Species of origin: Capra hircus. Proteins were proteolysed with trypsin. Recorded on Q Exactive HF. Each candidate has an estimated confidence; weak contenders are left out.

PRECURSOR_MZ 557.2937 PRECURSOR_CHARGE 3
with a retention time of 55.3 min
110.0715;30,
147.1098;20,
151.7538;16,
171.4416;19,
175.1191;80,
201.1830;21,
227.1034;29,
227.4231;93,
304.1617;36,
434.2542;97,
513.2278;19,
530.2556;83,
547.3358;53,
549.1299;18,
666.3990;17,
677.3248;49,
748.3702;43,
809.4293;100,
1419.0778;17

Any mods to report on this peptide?
Yes. The peptide carries the following: an iTRAQ 8-plex tag on the N-terminus.

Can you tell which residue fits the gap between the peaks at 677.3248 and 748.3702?
The distance between the peaks is 71.0454, which fits the residue mass of alanine (A), 71.0371.

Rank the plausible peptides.
[iTRAQ8plex]-EIFDIAFPEER
Est. probability: 0.99

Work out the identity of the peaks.
175.1191 = y1 | 227.1034 = internal PE | 304.1617 = y2 | 434.2542 = b1 | 513.2278 = y4-NH3 | 530.2556 = y4 | 547.3358 = b2 | 677.3248 = y5 | 748.3702 = y6 | 809.4293 = b4

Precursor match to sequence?
The error is -4.4 ppm, given a calculated m/z of 557.2961.